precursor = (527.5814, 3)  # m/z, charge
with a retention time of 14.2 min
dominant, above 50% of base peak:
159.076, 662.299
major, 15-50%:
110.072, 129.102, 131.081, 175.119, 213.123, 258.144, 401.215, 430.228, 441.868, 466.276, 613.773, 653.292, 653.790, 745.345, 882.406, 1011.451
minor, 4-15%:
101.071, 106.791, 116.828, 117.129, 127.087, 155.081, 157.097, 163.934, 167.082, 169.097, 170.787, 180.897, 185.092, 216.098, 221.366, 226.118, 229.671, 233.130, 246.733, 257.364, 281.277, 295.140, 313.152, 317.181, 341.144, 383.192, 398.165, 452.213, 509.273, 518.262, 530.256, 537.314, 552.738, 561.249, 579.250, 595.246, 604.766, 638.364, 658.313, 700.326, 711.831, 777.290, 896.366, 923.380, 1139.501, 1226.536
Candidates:
  SAVPSQEHSQEPER - 99%
Mods: none; Calculated mass: 1579.7227 Da; Precursor mass error: -0.2 ppm; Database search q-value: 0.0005; Source protein: Adenylate cyclase type 2 (ADCY2, Q08462); Residues: 952-965; Neutral mass: 1579.722 Da; Residues the ladder does not order: S1-A2, P12-E13
Labelled peaks:
101.07	immonium Q
110.07	immonium H
131.08	a2
157.10	internal PS-CO
159.08	b2
167.08	internal PS-H2O
175.12	y1
185.09	internal PS
216.10	internal SQ
258.14	b3
295.14	internal PSQ-H2O
313.15	internal PSQ
401.22	y3
441.87	y11+++
530.26	y4
561.25	y9-H2O++
579.25	internal PSQEH
604.77	y10-H2O++
613.77	y10++
653.29	y11-H2O++
653.79	y11-NH3++
658.31	y5
662.30	y11++
711.83	y12++
745.35	y6
882.41	y7
1011.45	y8
1139.50	y9
1226.54	y10

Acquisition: Organism: Homo sapiens. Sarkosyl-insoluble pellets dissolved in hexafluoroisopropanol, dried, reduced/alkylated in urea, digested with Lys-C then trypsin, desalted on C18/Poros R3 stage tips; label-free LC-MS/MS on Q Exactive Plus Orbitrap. Recorded for this sample: material: brain; extract: sarkosyl-insoluble fraction; clinical group: Parkinson's disease; method: label-free LC-MS/MS, Q Exactive Plus. Protease: trypsin. MS2 fragmentation method: HCD.